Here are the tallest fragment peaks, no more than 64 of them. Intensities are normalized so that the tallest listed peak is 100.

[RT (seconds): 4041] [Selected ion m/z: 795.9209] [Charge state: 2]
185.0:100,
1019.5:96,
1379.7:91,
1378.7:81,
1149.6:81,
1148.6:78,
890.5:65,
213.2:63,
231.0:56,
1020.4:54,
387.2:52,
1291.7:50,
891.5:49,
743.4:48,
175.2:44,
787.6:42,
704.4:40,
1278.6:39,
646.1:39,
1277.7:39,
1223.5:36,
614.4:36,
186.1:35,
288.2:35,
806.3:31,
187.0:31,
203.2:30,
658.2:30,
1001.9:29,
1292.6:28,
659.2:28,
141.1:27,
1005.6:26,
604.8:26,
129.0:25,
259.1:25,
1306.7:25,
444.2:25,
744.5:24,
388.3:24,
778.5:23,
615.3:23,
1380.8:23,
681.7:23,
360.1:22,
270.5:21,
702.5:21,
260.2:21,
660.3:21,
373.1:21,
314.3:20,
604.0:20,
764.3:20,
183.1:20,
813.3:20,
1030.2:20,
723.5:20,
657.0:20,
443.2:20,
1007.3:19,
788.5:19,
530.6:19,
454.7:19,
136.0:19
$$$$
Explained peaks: y1 at 175.2; a2 at 185.0; b2 at 213.2; y2 at 288.2; b3 at 314.3; y3 at 387.2; b4 at 443.2; y5 at 614.4; y6 at 743.4; y6 M+1 at 744.5; y7 at 890.5; y8 at 1019.5; y8 M+1 at 1020.4; y9 at 1148.6; y10 at 1277.7; y10 M+1 at 1278.6; y11 at 1378.7
Call: LVTEEEFENIVIR (almost certain)
PTMs: none | Formula: C71H115N17O24 | Monoisotopic mass: 1589.8301 Da | Intensity explained: 39% | Backbone bonds with an ion: 10 of 12 | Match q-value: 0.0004 | Order not shown by the fragments: L1-V2, N9-I10

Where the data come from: Protein digestion was performed with trypsin. Spectra from Orbitrap Fusion, fragmentation method HCD. Fragment m/z values are accurate only to about 0.5.